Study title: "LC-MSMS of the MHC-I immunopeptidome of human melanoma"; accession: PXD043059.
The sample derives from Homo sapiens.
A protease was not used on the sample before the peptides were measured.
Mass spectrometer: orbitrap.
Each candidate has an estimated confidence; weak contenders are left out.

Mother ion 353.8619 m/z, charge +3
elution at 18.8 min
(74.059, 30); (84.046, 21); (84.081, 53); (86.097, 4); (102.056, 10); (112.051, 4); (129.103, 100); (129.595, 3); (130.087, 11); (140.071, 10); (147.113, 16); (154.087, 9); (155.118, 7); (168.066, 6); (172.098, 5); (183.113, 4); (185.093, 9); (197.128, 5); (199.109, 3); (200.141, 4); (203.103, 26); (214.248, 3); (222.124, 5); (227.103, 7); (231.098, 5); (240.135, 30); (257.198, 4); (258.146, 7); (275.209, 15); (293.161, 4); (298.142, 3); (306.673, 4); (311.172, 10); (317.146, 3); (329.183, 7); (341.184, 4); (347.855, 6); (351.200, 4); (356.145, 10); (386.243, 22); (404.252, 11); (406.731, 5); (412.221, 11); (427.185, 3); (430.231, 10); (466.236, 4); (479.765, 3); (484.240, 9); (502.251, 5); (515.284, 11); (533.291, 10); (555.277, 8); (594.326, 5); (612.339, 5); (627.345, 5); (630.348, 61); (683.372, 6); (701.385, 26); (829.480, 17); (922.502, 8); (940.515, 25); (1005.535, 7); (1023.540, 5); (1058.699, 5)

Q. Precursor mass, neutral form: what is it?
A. Neutral mass = 3 × (m/z − 1.00728) = 1058.564 Da.

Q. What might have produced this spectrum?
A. TEKAPEEKK, probability 99%

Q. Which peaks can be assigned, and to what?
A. 147.113 = y1 +K, 74.059 = y1²⁺, 275.209 = y2 +K, 404.252 = y3 +E, 533.291 = y4 +E, 630.348 = y5 +P, 701.385 = y6 +A, 351.200 = y6²⁺, 829.480 = y7 +K, 479.765 = y8²⁺ +E, 231.098 = b2 +TE, 430.231 = b4 +KA, 129.103 = y1-H2O, 130.087 = y1-NH3, 257.198 = y2-H2O, 129.595 = y2-NH3²⁺, 386.243 = y3-H2O, 515.284 = y4-H2O, 258.146 = y4-H2O²⁺, 612.339 = y5-H2O, 306.673 = y5-H2O²⁺, 683.372 = y6-H2O, 406.731 = y7-NH3²⁺, 940.515 = y8-H2O, 341.184 = b3-H2O, 412.221 = b4-H2O, 203.103 = a2, 347.855 = p-H2O³⁺, 199.109 = int(PE-CO), 200.141 = int(KA), 227.103 = int(PE), 298.142 = int(APE), 311.172 = int(EKA-H2O), 329.183 = int(EKA), 356.145 = int(PEE), 427.185 = int(APEE), 484.240 = int(PEEK), 84.046 = imm E-H2O, 84.081 = imm K-NH3, 102.056 = imm E

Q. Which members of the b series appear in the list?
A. b2 and b4.

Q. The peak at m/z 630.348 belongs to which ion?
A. m/z 630.348 is identified as y5, representing the last 5 residues (PEEKK), charge 1+.

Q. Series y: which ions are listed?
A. y1, y2, y3, y4, y5, y6, y7 and y8.